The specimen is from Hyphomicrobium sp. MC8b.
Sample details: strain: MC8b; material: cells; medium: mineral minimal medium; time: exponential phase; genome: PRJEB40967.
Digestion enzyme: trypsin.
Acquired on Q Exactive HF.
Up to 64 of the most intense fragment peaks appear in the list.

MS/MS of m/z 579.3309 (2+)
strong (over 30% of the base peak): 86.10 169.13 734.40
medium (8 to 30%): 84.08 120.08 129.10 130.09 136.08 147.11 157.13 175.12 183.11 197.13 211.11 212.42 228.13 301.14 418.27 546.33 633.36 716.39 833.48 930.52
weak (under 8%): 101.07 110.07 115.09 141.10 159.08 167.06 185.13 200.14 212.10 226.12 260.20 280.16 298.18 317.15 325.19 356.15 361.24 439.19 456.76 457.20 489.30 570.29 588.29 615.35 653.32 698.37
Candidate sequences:
  LNPVTSGAGTLK - 99%
Precursor mass error: +1.8 ppm
Cleavages seen: 10 of 11
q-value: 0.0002
Protein: Tryptophan synthase beta chain (trpB, N0BDM7)
Residues the ladder does not order: L1-N2
Ion assignments: 84.08 = imm K-NH3; 86.10 = imm L/I; 129.10 = y1-H2O; 130.09 = y1-NH3; 147.11 = y1; 159.08 = int. GT; 169.13 = int. PV-CO; 197.13 = int. PV; 200.14 = a2; 211.11 = b2-NH3; 212.10 = int. NP; 228.13 = b2; 260.20 = y2; 280.16 = int. PVT-H2O; 298.18 = int. PVT; 317.15 = int. TSGA; 325.19 = b3; 361.24 = y3; 418.27 = y4; 456.76 = y10-H2O++; 489.30 = y5; 546.33 = y6; 615.35 = y7-H2O; 633.36 = y7; 716.39 = y8-H2O; 734.40 = y8; 833.48 = y9; 930.52 = y10